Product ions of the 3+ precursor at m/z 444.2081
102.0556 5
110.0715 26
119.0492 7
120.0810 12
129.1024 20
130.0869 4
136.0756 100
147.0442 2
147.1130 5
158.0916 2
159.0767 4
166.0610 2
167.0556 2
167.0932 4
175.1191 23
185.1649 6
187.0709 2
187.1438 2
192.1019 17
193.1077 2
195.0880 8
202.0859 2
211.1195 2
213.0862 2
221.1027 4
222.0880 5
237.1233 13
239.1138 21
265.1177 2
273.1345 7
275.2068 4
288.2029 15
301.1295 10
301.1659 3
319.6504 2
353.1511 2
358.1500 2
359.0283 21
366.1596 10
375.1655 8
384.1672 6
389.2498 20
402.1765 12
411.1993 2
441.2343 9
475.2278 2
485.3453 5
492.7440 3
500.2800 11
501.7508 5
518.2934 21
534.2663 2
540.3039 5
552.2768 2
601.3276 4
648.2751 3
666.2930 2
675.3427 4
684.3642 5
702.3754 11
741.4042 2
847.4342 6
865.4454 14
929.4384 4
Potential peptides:
#1 YTHYTM(+15.99)ETLR	0.99
Modified residues: oxidation on M6
Formula: C58H87N15O19S
Calculated monoisotopic mass: 1329.6023 Da
Explained intensity: 61%
Observed mass: 1329.602 Da
Order taken from the database: Y1-T2, Y4-T5
Fragment annotation: immonium E (102.0556) | immonium H (110.0715) | immonium Y (136.0756) | y1-NH3+ (158.0916) | y1+ (175.1191) | TH-CO internal (211.1195) | TH-H2O internal (221.1027) | a2+ (237.1233) | TH internal (239.1138) | b2+ (265.1177) | HY-CO internal (273.1345) | y2+ (288.2029) | HY internal (301.1295) | b3-H2O+ (384.1672) | y3+ (389.2498) | b3+ (402.1765) | y4-H2O+ (500.2800) | y4+ (518.2934) | y5-CH4SO+ (601.3276) | b5-H2O+ (648.2751) | b5+ (666.2930) | y6-CH4SO+ (702.3754) | y7-CH4SO+ (865.4454) | y7+ (929.4384)

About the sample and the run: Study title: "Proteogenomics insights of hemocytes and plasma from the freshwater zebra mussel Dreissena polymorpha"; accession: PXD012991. Source organism: Dreissena polymorpha. The proteins underwent trypsin digestion. Measurements were performed with Q Exactive as the instrument.